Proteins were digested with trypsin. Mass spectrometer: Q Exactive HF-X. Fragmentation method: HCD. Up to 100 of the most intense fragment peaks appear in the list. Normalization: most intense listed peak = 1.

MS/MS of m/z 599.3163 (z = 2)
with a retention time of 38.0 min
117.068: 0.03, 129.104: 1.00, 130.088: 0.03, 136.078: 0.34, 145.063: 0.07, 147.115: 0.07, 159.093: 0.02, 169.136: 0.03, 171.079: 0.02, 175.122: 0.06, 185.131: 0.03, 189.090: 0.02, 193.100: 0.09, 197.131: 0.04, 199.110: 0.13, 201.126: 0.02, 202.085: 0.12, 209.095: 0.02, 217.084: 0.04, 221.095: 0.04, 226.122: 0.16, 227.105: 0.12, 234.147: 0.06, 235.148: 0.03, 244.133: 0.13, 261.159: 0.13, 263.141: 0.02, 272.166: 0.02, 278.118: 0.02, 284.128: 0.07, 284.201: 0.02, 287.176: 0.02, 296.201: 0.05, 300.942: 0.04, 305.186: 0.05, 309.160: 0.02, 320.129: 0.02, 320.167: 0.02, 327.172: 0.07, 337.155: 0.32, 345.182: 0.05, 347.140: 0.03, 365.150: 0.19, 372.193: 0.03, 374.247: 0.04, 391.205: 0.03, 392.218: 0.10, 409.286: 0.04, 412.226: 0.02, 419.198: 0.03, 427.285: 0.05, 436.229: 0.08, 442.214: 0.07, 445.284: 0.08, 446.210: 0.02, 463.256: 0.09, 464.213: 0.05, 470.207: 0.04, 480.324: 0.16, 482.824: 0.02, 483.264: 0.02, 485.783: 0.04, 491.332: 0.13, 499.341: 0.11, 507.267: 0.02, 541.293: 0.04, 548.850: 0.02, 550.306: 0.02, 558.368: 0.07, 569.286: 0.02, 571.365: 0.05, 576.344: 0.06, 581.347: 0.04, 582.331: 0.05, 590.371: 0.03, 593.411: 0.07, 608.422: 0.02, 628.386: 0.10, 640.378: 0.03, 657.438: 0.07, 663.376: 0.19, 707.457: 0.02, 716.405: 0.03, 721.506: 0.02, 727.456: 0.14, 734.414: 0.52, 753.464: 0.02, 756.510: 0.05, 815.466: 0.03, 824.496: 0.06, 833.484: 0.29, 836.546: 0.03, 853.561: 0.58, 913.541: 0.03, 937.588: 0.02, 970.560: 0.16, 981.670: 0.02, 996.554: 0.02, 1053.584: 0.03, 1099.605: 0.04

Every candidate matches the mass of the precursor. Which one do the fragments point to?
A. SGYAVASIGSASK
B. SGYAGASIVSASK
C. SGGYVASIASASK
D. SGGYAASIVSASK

SGGYVASIASASK (C). Tally of matched b and y ions: 5 for A, 5 for B, 13 for C and 9 for D.

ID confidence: 99%
Explained peaks: 147.115 y1+; 234.147 y2+; 305.186 y3+; 392.218 y4+; 463.256 y5+; 576.344 y6+; 663.376 y7+; 734.414 y8+; 833.484 y9+; 996.554 y10+; 145.063 b2+; 202.085 b3+; 365.150 b4+; 129.104 y1-H2O+; 130.088 y1-NH3+; 287.176 y3-H2O+; 716.405 y8-H2O+; 815.466 y9-H2O+; 347.140 b4-H2O+; 446.210 b5-H2O+; 117.068 a2+; 337.155 a4+; 272.166 int(ASI); 278.118 int(GGY); 320.167 int(GYV); 391.205 int(GYVA); 136.078 immonium Y
Looks chimeric with: TDKPVVLAINK (2+), giving 217.084 b2+; 261.159 y2+; 345.182 b3+; 374.247 y3+; 445.284 y4+; 558.368 y5+; 640.378 b6+; 657.438 y6+; 753.464 b7+; 756.510 y7+; 824.496 b8+; 853.561 y8+; 937.588 b9+